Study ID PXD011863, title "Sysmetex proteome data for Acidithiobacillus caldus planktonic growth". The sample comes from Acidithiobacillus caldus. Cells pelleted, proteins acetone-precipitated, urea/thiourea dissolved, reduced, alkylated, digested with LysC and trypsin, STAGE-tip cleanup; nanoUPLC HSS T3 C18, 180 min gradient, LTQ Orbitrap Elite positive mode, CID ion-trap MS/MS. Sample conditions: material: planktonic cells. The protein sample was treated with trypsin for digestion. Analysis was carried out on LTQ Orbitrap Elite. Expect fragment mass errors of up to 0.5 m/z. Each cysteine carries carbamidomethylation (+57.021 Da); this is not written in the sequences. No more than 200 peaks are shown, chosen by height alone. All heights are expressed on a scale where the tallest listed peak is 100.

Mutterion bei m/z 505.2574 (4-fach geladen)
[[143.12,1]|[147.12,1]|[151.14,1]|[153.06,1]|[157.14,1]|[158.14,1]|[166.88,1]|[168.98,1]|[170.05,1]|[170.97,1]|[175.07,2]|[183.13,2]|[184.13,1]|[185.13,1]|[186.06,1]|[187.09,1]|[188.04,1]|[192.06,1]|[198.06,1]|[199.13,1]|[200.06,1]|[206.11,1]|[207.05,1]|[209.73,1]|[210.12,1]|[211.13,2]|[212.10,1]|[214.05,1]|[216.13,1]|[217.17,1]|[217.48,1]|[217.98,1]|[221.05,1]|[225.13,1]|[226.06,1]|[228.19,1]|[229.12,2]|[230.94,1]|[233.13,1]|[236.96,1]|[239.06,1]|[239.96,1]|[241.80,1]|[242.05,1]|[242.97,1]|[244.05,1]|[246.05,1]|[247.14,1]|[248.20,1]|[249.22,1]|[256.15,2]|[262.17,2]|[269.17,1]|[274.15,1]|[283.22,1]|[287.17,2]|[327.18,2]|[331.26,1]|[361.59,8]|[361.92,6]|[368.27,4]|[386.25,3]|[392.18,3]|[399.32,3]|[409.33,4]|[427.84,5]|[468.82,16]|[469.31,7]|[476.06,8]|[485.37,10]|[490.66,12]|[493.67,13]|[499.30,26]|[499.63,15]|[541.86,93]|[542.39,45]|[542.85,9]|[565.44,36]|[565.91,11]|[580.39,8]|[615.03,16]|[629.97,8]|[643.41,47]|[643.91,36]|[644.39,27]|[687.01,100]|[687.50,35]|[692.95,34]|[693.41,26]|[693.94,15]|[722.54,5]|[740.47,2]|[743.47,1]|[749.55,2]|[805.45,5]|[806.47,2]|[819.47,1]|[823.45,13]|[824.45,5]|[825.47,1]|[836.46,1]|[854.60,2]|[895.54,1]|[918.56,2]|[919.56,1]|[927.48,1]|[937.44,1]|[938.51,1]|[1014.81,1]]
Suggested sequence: LAAAMDSYIPMPERPIDK
Confidence in the match: 90%
Other possibilities: -
Molecular formula: C89H144N22O27S2; Calculated monoisotopic mass: 2017.0013 Da; Mass error: -0.4 ppm; Backbone bonds with an ion: 6 of 17; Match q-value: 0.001; From protein: Elongation factor Tu (tuf, A0A1E7YQP0); Residues: 194-211; Order taken from the database: L1-A3, A4-Y8, P12-I16, D17-K18
Matched peaks: 262.17 y2+, 854.60 y7+, 427.84 y7++, 493.67 y8++, 541.86 y9++, 361.59 y9+++, 399.32 y10+++, 256.15 b3+, 823.45 b8+, 468.82 b9++, 805.45 b8-H2O+, 687.01 b13-H2O++, 806.47 b8-H2O+ 13C, 824.45 b8+ 13C